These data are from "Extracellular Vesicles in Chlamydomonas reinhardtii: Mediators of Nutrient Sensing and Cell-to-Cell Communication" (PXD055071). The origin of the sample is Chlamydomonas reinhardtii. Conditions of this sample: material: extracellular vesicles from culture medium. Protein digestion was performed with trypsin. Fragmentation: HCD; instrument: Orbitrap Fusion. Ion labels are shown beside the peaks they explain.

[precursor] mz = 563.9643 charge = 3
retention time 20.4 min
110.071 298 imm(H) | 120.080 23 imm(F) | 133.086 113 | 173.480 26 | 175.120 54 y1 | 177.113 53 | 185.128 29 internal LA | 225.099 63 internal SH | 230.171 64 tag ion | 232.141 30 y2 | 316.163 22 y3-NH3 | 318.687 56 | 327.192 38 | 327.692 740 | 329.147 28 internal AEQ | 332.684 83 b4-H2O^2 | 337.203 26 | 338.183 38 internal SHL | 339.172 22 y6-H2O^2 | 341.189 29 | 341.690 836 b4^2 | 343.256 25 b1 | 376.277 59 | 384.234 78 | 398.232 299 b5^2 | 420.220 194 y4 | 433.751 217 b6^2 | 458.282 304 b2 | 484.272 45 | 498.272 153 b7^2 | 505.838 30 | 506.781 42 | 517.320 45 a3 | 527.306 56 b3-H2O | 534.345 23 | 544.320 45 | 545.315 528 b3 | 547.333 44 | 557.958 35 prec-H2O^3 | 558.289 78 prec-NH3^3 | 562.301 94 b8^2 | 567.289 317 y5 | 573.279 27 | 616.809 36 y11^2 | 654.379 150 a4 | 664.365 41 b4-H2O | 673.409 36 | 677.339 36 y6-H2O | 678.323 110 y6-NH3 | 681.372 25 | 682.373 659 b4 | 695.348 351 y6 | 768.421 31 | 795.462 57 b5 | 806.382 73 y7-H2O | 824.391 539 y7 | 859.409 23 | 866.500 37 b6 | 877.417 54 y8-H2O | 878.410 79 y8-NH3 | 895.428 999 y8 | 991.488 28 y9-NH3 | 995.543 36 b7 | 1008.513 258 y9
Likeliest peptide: (tmt)-LDSHLAEQFSTGR
Confidence: high
Chemical formula: C70[13C]4H117N20[15N]O24 | Theoretical neutral mass: 1688.8685 Da | Intensity explained: 82% | Bonds covered: 11 of 12 | Taxon: Chlamydomonas reinhardtii